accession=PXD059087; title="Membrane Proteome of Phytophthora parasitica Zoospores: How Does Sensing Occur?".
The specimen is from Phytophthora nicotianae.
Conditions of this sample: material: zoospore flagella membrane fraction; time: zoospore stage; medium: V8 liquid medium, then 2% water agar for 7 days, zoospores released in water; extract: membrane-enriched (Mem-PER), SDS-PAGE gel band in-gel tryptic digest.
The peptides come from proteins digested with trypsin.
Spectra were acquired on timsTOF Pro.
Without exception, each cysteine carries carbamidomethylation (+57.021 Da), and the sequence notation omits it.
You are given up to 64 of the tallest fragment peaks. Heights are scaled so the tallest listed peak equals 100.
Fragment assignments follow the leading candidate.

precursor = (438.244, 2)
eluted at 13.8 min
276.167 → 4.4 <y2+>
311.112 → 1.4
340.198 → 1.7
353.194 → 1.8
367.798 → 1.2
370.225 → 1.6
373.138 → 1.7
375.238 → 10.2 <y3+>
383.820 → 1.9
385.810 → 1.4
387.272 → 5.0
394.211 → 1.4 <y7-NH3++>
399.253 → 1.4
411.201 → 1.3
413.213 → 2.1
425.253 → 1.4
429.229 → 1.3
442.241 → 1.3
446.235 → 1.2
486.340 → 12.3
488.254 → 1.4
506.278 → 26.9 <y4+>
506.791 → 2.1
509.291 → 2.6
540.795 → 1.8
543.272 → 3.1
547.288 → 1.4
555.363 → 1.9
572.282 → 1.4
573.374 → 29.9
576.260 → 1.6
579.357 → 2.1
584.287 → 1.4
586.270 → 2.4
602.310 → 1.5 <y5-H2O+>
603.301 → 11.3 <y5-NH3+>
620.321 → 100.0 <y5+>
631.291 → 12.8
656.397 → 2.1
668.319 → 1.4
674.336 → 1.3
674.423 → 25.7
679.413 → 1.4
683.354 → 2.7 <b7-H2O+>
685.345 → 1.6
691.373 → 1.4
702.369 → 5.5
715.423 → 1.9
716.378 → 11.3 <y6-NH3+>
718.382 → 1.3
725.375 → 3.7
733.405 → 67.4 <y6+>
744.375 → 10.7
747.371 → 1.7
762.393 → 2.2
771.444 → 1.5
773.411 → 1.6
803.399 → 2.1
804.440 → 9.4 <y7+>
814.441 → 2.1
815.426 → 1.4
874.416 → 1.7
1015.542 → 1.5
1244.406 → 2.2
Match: AALNMVTR
Est. probability: 99%
Modifications: none; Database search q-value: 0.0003; Observed mass: 874.473 Da